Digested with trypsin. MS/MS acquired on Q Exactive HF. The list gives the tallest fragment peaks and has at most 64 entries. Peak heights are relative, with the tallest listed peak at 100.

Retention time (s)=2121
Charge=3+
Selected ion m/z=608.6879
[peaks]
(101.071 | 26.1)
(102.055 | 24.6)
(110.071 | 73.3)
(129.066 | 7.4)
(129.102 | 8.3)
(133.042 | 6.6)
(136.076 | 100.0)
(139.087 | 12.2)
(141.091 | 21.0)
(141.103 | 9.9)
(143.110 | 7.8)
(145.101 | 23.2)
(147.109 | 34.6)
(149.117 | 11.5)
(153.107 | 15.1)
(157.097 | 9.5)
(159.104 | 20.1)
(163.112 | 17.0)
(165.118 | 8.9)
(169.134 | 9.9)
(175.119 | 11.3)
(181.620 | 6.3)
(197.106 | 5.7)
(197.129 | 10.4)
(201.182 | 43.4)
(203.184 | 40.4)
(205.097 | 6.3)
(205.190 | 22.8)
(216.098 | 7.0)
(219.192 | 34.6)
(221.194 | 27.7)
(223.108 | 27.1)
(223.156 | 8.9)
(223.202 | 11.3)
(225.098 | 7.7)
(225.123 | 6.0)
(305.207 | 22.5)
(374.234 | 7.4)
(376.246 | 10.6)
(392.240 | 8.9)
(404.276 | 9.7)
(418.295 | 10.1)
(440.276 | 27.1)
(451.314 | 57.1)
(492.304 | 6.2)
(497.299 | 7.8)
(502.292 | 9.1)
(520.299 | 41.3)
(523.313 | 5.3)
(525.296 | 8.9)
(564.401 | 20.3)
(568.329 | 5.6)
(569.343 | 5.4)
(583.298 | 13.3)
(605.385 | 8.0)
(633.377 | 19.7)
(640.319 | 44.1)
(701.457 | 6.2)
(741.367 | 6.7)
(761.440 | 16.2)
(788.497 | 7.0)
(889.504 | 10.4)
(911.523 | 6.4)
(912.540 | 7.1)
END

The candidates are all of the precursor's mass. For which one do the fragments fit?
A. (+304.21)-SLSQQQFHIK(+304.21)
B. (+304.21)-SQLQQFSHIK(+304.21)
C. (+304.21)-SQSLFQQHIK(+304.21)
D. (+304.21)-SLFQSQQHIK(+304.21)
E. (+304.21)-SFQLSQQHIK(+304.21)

Answer: B
Matching b and y ions: 4 for A, 9 for B, 5 for C, 4 for D and 4 for E.

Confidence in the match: 0.99
Marked peaks:
imm. Q 101.071
imm. H 110.071
b(1) 392.240
y(1) 451.314
a(2) 492.304
b(2)-H2O 502.292
b(2) 520.299
y(6)-H2O 2+ 523.313
y(2) 564.401
a(3) 605.385
b(3) 633.377
y(3) 701.457
b(4) 761.440
y(4) 788.497
b(5) 889.504